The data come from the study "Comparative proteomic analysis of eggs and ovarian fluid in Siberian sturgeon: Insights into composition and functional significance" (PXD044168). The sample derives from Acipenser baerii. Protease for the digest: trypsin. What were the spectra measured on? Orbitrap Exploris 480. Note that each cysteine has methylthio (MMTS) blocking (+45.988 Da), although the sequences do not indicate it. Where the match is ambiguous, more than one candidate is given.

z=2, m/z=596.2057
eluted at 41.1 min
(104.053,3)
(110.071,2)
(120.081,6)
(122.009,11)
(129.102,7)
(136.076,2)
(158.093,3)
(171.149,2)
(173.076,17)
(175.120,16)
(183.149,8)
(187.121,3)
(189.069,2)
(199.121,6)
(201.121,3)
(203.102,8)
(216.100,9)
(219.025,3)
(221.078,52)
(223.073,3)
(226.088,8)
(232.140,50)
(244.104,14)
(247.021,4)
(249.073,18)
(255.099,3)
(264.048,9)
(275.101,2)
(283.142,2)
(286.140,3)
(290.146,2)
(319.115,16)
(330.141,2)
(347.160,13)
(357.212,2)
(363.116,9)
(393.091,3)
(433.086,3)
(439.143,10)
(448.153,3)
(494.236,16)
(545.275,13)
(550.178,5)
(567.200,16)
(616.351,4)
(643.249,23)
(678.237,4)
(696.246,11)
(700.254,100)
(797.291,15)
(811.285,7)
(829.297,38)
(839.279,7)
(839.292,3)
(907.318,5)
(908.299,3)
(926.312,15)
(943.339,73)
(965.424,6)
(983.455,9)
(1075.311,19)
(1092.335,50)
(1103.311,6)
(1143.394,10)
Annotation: y6 700.254 | y8 943.339 | a2 221.078 | y2 232.140 | y9 1092.335 | y7 829.297 | y9-NH3 1075.311 | b2 249.073 | y1 175.120 | y4 494.236 | y8-NH3 926.312 | b3 363.116 | int(CN) 264.048 | y7-H2O 811.285 | immonium F 120.081 | y1-NH3 158.093 | int(CNE) 393.091 | y3-NH3 330.141
Proposed peptide: VCNEGCFDGR, confident, 99%
PTMs: only the fixed ones
Monoisotopic mass: 1190.3977 Da
Precursor error: -0.7 ppm
Cleavages seen: 7 of 9
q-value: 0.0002
Residues the ladder does not order: G5-C6, F7-D8